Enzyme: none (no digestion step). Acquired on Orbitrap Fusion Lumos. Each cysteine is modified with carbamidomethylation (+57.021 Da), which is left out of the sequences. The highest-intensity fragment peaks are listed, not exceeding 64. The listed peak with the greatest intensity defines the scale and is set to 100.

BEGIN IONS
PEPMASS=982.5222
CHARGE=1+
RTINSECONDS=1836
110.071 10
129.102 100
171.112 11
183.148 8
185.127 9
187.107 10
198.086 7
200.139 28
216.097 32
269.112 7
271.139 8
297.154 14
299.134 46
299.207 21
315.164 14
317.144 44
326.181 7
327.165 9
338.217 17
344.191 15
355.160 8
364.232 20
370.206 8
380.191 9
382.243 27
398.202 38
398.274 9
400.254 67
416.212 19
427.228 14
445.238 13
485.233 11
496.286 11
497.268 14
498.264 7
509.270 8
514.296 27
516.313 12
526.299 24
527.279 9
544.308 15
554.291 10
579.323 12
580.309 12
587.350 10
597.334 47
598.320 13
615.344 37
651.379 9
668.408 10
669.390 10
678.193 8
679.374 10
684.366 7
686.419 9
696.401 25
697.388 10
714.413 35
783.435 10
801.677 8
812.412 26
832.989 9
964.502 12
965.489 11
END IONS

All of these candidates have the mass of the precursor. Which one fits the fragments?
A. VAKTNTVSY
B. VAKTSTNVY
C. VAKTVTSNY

Option: A; peptide: VAKTNTVSY. Number of matched b and y ions: 8 for A, 4 for B and 4 for C.

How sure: 99%
Assignments: b2 171.112 | y2 269.112 | int(NTV-H2O) 297.154 | int(TNT-H2O) 299.134 | b3 299.207 | int(NTV) 315.164 | int(TNT) 317.144 | int(KTN-H2O) 326.181 | int(KTN) 344.191 | b4-H2O 382.243 | b4 400.254 | int(TNTV) 416.212 | int(KTNT) 445.238 | b5-H2O 496.286 | b5-NH3 497.268 | b5 514.296 | a6 587.350 | b6-H2O 597.334 | b6-NH3 598.320 | b6 615.344 | a7 686.419 | b7-H2O 696.401 | b7-NH3 697.388 | b7 714.413 | b8-H2O 783.435 | y7 812.412 | p-H2O 964.502 | p-NH3 965.489